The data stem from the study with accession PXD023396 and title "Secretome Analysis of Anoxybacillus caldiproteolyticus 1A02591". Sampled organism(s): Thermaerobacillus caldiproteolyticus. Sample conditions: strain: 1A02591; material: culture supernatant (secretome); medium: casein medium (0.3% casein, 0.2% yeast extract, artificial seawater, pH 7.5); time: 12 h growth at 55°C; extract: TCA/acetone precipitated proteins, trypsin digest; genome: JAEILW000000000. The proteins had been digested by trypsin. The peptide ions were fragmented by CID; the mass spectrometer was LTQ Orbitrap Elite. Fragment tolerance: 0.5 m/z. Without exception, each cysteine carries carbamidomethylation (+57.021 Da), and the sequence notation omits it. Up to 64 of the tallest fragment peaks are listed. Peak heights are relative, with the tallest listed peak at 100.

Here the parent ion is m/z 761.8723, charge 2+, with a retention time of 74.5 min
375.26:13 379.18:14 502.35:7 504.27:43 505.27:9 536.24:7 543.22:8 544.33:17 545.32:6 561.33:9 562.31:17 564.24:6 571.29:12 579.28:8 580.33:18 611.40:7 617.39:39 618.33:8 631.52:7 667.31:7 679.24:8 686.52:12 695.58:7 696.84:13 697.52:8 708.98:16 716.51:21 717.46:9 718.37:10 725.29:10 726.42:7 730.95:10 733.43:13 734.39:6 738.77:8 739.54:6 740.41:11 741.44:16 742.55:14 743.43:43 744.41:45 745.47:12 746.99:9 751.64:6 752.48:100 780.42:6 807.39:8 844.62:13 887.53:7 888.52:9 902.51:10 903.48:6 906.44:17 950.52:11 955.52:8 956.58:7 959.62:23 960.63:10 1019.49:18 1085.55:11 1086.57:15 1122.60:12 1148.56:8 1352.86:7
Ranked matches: {"VADDYDQVIETVR": 0.99}
Molecular formula: C65H103N17O25 | Share of listed intensity explained: 42% | Bond coverage: 7 of 12 | Species: Thermaerobacillus caldiproteolyticus | Residues the ladder does not order: V1-D4, T11-R13
Labelled peaks: 375.26 (y3); 504.27 (y4); 505.27 (y4 M+1); 536.24 (a5); 564.24 (b5); 617.39 (y5); 618.33 (y5 M+1); 679.24 (b6); 716.51 (y6); 717.46 (y6 M+1); 752.48 (prec-H2O++); 807.39 (b7); 844.62 (y7); 906.44 (b8); 959.62 (y8); 960.63 (y8 M+1); 1019.49 (b9); 1122.60 (y9); 1148.56 (b10)